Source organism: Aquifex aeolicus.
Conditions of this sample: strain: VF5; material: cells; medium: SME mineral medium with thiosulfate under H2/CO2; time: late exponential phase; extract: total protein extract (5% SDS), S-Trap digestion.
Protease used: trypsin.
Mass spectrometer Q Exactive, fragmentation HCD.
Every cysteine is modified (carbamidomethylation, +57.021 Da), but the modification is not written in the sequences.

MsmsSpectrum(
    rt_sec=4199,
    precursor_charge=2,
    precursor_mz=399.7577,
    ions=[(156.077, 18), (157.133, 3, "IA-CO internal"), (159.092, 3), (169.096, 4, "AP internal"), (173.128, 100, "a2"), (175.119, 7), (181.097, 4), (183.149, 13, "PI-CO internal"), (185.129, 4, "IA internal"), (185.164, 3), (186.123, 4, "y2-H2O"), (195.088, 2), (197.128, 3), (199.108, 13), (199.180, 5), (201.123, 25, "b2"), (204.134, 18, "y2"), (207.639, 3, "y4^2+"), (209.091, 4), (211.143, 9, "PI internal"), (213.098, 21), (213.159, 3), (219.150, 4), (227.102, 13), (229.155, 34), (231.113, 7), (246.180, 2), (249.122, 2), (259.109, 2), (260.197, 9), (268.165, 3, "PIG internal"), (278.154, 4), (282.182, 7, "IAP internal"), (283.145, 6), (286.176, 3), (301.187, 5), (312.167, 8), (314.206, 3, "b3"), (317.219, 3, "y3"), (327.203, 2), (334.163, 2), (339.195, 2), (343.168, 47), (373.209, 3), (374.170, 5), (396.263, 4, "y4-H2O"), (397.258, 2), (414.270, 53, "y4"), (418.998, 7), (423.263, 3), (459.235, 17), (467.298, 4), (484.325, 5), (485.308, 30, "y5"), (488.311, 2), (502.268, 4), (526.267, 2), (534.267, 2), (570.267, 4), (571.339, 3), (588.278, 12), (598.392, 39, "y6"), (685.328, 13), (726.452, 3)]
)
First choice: SLIAPIGK (confident)
PTMs: none; Elemental formula: C37H67N9O10; Theoretical neutral mass: 797.5011 Da; Precursor error: -0.3 ppm; Cleavages seen: 5 of 7; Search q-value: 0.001; Protein: Transcription termination factor Rho (rho, O67031); Taxon: Aquifex aeolicus; Termini: one end was not made by the enzyme; Order not shown by the fragments: S1-L2, G7-K8